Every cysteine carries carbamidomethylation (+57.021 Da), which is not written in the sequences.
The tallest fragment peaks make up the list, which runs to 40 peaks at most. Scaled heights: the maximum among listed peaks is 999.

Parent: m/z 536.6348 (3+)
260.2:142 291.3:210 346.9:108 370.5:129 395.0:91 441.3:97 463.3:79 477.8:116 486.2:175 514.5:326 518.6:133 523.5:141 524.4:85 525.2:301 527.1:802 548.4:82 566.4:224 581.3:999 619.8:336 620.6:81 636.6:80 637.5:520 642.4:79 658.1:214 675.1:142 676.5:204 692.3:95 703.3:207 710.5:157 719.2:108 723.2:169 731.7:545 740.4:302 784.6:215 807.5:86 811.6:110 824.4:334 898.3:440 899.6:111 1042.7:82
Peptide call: KQLPVAFNEPSHIK
Confidence in the match: confident, 99%
Other possibilities: none in contention
Calculated monoisotopic mass: 1606.8831 Da
Precursor error: -0.3 ppm
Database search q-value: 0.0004
Neutral mass: 1606.883 Da
What each peak is: 581.3 [y5], 731.7 [b13²⁺], 637.5 [b6], 898.3 [b8], 619.8 [y11²⁺], 824.4 [y7], 514.5 [b9²⁺], 740.4 [y13²⁺], 566.4 [b5], 784.6 [b7], 291.3 [y5²⁺], 676.5 [y12²⁺], 486.2 [y8²⁺], 710.5 [y6], 675.1 [b12²⁺], 260.2 [y2], 370.5 [b3], 692.3 [y6-H2O], 807.5 [y7-NH3], 1042.7 [y9], 548.4 [b5-H2O]

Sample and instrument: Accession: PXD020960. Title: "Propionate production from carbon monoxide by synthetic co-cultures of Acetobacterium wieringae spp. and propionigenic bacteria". The study's record names Acetobacterium wieringae and Anaerotignum neopropionicum DSM 3847. Sample conditions: strain: Acetobacterium wieringae strain JM + Anaerotignum neopropionicum DSM 3847; material: cell pellet; treatment: carbon monoxide with 20 mM acetate; medium: basal medium with 1 mM formate, 0.1 g/L yeast extract, 20 mM acetate, CO/N2/CO2 (50:30:20) headspace; time: day 4; extract: SDS lysate, in-gel trypsin digest; fraction: gel slice 2. For digestion, trypsin was used. Fragmentation by CID; spectra measured on LTQ Orbitrap. Fragment m/z values are accurate only to about 0.5.